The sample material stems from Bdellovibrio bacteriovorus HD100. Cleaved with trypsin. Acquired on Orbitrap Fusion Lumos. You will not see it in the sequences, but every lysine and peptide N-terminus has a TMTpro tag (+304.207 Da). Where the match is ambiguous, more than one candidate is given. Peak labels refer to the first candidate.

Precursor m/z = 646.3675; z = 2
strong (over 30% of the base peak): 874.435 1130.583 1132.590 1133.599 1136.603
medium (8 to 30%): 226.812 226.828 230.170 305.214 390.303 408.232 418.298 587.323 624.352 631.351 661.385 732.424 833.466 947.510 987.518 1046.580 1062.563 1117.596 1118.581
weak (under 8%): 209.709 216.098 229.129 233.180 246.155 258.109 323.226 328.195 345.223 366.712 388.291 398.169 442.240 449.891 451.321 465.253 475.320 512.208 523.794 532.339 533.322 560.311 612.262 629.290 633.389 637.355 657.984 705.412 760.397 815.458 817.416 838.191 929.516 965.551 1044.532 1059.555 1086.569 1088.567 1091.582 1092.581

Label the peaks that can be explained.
[(874.44, "y9+"), (631.35, "y6+"), (418.30, "b1+"), (947.51, "b7+"), (305.21, "cleaved tag"), (661.39, "b4+"), (732.42, "b5+"), (390.30, "a1+"), (833.47, "b6+"), (1046.58, "b8+"), (442.24, "y4-NH3+"), (815.46, "b6-H2O+"), (246.16, "y2+"), (532.34, "b3+"), (760.40, "y7+"), (345.22, "y3+"), (817.42, "y8+"), (637.36, "prec-H2O++"), (475.32, "b2+"), (560.31, "y5+"), (229.13, "y2-NH3+"), (633.39, "a4+"), (328.20, "y3-NH3+"), (258.11, "int. GEA")]

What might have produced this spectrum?
IGGEATNVAR [0.99]

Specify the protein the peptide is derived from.
MenE O-succinylbenzoate-CoA ligase (menE, Q6MQC6), residues 260 to 269.

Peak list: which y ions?
y2, y3, y5, y6, y7, y8 and y9.

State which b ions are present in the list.
b1, b2, b3, b4, b5, b6, b7 and b8.